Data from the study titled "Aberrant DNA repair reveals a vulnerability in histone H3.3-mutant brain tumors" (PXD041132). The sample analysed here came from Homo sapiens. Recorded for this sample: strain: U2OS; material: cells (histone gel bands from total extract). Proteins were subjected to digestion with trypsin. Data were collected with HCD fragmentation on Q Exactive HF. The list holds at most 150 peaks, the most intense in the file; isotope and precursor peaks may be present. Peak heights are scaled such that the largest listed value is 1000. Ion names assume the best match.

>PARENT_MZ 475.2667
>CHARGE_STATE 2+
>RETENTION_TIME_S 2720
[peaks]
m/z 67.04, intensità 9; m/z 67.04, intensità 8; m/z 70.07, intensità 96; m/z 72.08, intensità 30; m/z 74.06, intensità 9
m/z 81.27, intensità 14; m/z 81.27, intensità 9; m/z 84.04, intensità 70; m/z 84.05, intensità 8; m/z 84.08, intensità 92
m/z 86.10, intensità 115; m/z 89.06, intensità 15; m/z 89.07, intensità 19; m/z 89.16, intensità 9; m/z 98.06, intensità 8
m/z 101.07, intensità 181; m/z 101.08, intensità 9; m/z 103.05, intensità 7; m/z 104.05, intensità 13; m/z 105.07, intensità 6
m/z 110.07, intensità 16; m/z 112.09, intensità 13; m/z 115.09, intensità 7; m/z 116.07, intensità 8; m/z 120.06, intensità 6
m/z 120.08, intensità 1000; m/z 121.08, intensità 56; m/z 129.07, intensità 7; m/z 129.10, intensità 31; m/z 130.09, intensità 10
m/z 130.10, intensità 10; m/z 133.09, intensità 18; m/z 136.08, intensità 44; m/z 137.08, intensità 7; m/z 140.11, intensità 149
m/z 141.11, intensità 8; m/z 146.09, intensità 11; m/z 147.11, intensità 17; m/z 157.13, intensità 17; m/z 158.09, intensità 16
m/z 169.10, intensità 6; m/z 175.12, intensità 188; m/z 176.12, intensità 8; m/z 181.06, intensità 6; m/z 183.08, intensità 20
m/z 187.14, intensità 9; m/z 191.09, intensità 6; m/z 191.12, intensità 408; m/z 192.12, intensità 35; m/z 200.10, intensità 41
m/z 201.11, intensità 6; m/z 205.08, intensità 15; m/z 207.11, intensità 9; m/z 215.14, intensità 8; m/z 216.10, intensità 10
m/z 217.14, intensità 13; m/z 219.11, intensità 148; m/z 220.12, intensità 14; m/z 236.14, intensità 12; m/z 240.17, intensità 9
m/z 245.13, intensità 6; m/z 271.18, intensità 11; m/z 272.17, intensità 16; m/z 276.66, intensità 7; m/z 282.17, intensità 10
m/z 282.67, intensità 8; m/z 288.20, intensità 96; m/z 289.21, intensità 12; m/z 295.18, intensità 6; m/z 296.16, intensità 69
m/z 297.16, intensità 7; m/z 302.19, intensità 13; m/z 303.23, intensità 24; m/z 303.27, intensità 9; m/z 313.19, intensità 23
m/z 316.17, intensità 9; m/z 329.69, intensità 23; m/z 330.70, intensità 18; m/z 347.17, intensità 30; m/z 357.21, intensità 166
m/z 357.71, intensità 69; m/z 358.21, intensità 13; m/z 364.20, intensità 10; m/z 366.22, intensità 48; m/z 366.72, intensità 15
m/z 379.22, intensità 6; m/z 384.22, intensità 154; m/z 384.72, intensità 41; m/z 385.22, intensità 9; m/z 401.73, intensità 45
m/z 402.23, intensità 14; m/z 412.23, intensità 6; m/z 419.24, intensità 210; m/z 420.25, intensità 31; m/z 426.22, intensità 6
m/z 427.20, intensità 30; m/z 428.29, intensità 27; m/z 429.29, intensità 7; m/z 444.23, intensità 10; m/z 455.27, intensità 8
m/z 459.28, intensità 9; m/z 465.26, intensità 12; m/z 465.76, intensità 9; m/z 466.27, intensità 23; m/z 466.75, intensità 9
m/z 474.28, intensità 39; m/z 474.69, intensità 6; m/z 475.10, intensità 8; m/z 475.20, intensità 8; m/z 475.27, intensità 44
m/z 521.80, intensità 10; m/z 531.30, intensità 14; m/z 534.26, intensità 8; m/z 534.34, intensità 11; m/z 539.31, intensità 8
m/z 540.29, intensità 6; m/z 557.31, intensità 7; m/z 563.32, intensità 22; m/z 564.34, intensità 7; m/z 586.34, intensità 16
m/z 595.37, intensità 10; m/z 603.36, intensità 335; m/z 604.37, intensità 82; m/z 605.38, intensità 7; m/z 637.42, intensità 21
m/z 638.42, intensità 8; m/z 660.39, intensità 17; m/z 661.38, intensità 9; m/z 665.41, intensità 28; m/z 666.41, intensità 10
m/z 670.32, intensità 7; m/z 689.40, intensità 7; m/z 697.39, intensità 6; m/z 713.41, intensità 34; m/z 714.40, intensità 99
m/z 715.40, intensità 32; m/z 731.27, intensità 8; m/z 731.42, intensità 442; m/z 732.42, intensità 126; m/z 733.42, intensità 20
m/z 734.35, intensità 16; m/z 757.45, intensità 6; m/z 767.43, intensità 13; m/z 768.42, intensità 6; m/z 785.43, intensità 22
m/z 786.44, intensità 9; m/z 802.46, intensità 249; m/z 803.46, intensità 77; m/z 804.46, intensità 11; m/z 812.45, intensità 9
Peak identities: 175.12 is y1 +R | 288.20 is y2 +L | 419.24 is y3 +M | 603.36 is y4 +K(+56.03) | 302.19 is y4(2+) | 731.42 is y5 +Q | 366.22 is y5(2+) | 802.46 is y6 +A | 401.73 is y6(2+) | 219.11 is b2 +FA | 347.17 is b3 +Q | 158.09 is y1-NH3 | 271.18 is y2-NH3 | 714.40 is y5-NH3 | 785.43 is y6-NH3 | 191.12 is a2 | 200.10 is int. AQ | 217.14 is int. ML-CO | 245.13 is int. ML | 313.19 is int. QK(+56.03) | 316.17 is int. K(+56.03)M | 557.31 is int. QK(+56.03)ML | 84.04 is imm Q-NH3 | 86.10 is imm L/I | 101.07 is imm Q | 104.05 is imm M | 112.09 is imm R-NH3 | 120.08 is imm F | 121.08 is imm F isotope | 176.12 is y1 isotope | 192.12 is a2 isotope | 201.11 is int. AQ isotope | 220.12 is b2 isotope | 289.21 is y2 isotope | 366.72 is y5(2+) isotope | 420.25 is y3 isotope | 604.37 is y4 isotope | 715.40 is y5-NH3 isotope | 732.42 is y5 isotope | 733.42 is y5 2nd isotope | 803.46 is y6 isotope | 804.46 is y6 2nd isotope
Proposed peptide: FAQK(+56.03)MLR (high, 90%)
Mods: propionylation on K4 | Calculated mass: 948.5215 Da | Matched intensity: 68% | Bonds covered: 6 of 6 | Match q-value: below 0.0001 | Order not shown by the fragments: none